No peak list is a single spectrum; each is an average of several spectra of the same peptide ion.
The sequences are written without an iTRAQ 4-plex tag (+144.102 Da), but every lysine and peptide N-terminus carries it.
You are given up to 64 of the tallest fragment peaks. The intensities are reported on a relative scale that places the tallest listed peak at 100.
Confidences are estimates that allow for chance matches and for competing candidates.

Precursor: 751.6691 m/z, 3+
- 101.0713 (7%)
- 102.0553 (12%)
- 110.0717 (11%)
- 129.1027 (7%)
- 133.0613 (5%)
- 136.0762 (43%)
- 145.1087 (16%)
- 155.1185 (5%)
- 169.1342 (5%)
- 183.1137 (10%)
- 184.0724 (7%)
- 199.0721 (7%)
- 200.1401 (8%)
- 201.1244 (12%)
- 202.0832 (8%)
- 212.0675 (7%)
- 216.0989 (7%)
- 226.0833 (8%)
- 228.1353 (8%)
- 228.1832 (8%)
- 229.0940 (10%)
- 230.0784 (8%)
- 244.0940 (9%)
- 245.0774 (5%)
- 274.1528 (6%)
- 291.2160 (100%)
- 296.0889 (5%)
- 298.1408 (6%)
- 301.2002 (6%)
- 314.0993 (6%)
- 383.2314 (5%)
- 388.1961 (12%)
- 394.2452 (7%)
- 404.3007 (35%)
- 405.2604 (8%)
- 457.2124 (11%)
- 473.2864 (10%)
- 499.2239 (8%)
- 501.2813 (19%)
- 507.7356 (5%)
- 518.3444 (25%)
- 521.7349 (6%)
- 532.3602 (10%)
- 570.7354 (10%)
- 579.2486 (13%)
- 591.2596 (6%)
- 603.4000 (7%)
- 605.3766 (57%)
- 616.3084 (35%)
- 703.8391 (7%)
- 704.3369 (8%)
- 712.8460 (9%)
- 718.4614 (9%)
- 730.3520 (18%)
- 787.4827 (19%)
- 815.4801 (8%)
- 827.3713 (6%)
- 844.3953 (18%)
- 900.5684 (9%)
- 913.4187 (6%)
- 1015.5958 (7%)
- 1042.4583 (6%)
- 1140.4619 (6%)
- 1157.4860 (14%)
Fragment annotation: 291.2160 (y1), 404.3007 (y2), 518.3444 (y3), 605.3766 (y4), 718.4614 (y5), 274.1528 (b1), 388.1961 (b2), 501.2813 (b3), 616.3084 (b4), 730.3520 (b5), 844.3953 (b6), 787.4827 (y6-H3PO4), 394.2452 (y6-H3PO4++), 900.5684 (y7-H3PO4), 1015.5958 (y8-H3PO4), 827.3713 (b6-NH3), 913.4187 (b7-H3PO4), 1042.4583 (b8-H3PO4), 1157.4860 (b9-H3PO4), 473.2864 (a3), 183.1137 (internal LS-H2O), 184.0724 (internal SN-H2O), 200.1401 (internal NL-CO), 201.1244 (internal LS), 202.0832 (internal SN), 228.1353 (internal NL), 229.0940 (internal NN), 230.0784 (internal DN), 245.0774 (internal ED), 457.2124 (internal NLDN), 102.0553 (imm. E), 145.1087 (intact tag)
Best hit: ENLDNNS[Phospho]EDIS[Phospho]LSNIK (confidence 0.99)
Share of listed intensity explained: 67%
Backbone bonds with an ion: 11 of 15
Order not fixed by the main ion series: S7-S11

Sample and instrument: The sample comes from Plasmodium falciparum. Fragmentation | HCD.